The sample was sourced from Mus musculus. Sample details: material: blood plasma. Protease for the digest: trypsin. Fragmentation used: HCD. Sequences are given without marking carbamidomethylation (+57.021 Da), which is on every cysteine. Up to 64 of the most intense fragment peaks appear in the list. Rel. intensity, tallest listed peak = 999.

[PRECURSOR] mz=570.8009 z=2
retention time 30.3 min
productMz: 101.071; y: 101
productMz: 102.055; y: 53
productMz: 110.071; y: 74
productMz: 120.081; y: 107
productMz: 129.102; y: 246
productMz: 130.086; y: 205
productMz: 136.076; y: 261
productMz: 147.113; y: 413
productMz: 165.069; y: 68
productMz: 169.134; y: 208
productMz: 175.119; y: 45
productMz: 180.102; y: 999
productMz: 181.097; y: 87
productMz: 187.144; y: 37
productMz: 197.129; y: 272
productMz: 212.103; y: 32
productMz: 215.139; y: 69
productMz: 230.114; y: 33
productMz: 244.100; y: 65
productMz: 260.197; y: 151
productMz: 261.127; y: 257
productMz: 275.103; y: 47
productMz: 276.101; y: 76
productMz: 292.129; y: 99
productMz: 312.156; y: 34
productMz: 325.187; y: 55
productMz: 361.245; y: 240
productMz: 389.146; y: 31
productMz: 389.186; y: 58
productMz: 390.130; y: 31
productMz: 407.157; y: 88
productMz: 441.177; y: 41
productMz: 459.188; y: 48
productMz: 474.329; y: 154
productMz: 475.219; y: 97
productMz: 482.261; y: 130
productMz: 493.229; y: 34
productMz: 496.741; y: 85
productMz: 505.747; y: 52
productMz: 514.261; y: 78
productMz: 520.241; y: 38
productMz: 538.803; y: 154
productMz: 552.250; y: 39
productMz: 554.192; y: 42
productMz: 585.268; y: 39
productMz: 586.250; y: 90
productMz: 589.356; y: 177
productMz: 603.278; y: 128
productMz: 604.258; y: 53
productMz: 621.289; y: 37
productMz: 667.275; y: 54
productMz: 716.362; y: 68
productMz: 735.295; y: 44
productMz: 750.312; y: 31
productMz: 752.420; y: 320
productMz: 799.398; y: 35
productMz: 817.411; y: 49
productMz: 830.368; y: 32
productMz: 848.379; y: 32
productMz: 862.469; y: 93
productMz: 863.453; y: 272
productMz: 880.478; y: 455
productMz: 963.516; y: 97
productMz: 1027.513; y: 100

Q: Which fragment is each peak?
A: 147.113 y1, 260.197 y2, 361.245 y3, 474.329 y4, 589.356 y5, 752.420 y6, 880.478 y7, 1027.513 y8, 514.261 y8 2+, 261.127 b2, 389.186 b3, 552.250 b4, 667.275 b5, 129.102 y1-H2O, 130.086 y1-NH3, 862.469 y7-H2O, 863.453 y7-NH3, 963.516 y8-CH4SO, 482.261 y8-CH4SO 2+, 505.747 y8-NH3 2+, 197.129 b2-CH4SO, 325.187 b3-CH4SO, 603.278 b5-CH4SO, 716.362 b6-CH4SO, 817.411 b7-CH4SO, 538.803 parent-CH4SO 2+, 187.144 int(IT-CO), 215.139 int(IT), 276.101 int(M[+15.9949]Q), 292.129 int(QY), 407.157 int(QYD), 493.229 int(YDIT), 520.241 int(QYDI), 554.192 int(M[+15.9949]QYD), 101.071 imm Q, 136.076 imm Y

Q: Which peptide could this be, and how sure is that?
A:
1. LM[+15.9949]QYDITIK, 99%

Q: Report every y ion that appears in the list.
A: y1, y2, y3, y4, y5, y6, y7 and y8.

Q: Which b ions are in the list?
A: b2, b3, b4 and b5.